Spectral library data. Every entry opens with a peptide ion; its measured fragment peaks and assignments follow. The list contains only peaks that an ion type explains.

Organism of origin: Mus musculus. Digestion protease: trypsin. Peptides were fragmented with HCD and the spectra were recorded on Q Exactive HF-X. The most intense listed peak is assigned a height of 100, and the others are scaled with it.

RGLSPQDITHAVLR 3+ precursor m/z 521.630
110.072(73) <H immonium>
298.187(48) <y(5)++>
341.144(20) <internal-PQD>
348.711(25) <y(6)++>
387.270(20) <y(3)>
414.248(62) <b(4)>
458.308(72) <y(4)>
595.368(68) <y(5)>
639.363(22) <b(6)>
696.416(64) <y(6)>
754.384(100) <b(7)>
809.499(10) <y(7)>
924.524(23) <y(8)>
951.488(7) <b(9)-NH3>
968.515(17) <b(9)>
Est. probability: 99%

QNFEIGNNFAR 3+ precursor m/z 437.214
102.055(27) <E immonium>
120.081(100) <F immonium>
175.119(38) <y(1)>
225.099(8) <b(2)-H2O>
243.109(11) <b(2)>
246.156(28) <y(2)>
373.150(11) <b(3)-NH3>
390.175(8) <b(3)>
393.224(17) <y(3)>
501.208(13) <b(4)-H2O>
507.268(15) <y(4)>
519.219(13) <b(4)>
621.304(6) <y(5)>
661.304(12) <y(6)-NH3>
678.332(10) <y(6)>
Est. probability: 99%